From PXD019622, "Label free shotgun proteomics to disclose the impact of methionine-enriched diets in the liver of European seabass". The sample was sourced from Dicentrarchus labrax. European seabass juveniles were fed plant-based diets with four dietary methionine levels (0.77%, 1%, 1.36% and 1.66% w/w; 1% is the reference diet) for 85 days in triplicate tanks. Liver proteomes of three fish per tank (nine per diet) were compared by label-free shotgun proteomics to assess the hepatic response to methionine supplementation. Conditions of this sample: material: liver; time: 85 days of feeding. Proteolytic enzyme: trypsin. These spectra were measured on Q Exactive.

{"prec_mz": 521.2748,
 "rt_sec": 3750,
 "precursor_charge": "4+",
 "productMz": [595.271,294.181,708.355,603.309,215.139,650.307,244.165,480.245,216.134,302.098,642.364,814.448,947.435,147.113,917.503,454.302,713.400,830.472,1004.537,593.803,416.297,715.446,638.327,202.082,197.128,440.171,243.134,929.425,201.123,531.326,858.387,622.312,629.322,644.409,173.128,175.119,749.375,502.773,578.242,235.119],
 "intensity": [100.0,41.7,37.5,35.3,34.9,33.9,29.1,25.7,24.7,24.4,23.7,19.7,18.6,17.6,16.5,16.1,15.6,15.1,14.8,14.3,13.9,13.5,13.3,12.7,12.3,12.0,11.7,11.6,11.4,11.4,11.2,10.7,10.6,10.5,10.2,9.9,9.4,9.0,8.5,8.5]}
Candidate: ISKPAPHWEGTAVIN(+0.98)GEFK, 90%
Molecular formula: C96H144N24O28 | Precursor mass error: +5.7 ppm | Explained intensity: 47% | Bond coverage: 8 of 18 | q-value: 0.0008 | Source protein: thioredoxin-dependent peroxiredoxin (prdx4, A0A8C4DX98) | Protein positions: 76-94
Ion assignments:
- y1+, 147.113
- a2+, 173.128
- b2+, 201.123
- SK internal, 216.134
- PH internal, 235.119
- y2+, 294.181
- N(+0.98)GE internal, 302.098
- y4+, 480.245
- y5-NH3+, 578.242
- b11-H2O++, 593.803
- y5+, 595.271
- b12-H2O++, 629.322
- b12++, 638.327
- y6+, 708.355
- b8+, 917.503